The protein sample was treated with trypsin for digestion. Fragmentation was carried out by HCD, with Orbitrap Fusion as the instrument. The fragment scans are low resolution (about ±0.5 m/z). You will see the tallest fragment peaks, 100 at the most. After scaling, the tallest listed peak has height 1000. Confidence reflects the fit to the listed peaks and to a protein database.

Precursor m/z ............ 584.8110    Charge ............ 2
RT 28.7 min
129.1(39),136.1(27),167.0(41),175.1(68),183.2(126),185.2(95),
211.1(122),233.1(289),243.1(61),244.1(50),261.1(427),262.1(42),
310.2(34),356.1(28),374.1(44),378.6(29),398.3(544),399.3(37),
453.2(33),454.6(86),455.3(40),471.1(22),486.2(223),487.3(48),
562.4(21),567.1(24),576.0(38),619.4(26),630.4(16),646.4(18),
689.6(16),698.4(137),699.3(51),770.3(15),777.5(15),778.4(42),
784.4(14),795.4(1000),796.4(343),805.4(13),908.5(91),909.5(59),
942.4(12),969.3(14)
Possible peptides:
1. EMLPLVSSHR (0.99)
Chemical formula: C50H85N15O15S
Theoretical neutral mass: 1167.6070 Da
Identified fragments: 795.4 [y7], 398.3 [y7^2], 261.1 [b2], 796.4 [y7 13C], 233.1 [a2], 486.2 [y4], 698.4 [y6], 908.5 [y8], 454.6 [y8^2], 175.1 [y1], 243.1 [b2-H2O], 909.5 [y8 13C], 699.3 [y6 13C], 487.3 [y4 13C], 374.1 [b3], 778.4 [y7-NH3], 453.2 [b4-H2O], 356.1 [b3-H2O], 471.1 [b4], 770.3 [b7]